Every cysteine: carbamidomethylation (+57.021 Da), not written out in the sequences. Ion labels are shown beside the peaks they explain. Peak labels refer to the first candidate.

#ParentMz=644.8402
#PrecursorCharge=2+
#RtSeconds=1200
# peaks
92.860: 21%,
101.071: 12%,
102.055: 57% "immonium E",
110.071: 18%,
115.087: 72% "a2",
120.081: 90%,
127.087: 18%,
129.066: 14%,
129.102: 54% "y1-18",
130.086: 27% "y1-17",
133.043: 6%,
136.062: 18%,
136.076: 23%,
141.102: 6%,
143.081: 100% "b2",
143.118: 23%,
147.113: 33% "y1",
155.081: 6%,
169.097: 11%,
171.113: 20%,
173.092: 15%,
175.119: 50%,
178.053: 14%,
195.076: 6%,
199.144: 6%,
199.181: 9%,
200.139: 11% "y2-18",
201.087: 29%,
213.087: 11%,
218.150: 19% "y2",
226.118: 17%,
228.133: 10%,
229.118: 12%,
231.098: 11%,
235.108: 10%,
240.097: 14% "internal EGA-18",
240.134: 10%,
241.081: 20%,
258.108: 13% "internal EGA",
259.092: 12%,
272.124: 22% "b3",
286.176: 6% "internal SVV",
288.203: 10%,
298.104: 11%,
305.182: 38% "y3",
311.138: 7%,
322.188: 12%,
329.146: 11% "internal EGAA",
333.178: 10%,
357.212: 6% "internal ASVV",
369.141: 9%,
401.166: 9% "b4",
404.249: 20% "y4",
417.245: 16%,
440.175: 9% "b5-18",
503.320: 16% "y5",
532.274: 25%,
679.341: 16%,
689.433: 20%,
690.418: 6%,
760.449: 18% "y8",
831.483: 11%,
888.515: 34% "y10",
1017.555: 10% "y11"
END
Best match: AAEEGAASVVVSAK, confident
PTMs: none
Chemical formula: C54H93N15O21
Calculated mass: 1287.6670 Da
Precursor mass error: -0.9 ppm
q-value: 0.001
Protein match: Ribosome-binding ATPase YchF (ychF, A0A9W6GSP5)
Order not shown by the fragments: G5-A6, A7-V9

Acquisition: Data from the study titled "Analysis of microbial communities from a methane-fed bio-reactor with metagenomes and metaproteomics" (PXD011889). Proteolytic enzyme: trypsin. Setup: Q Exactive Plus, HCD.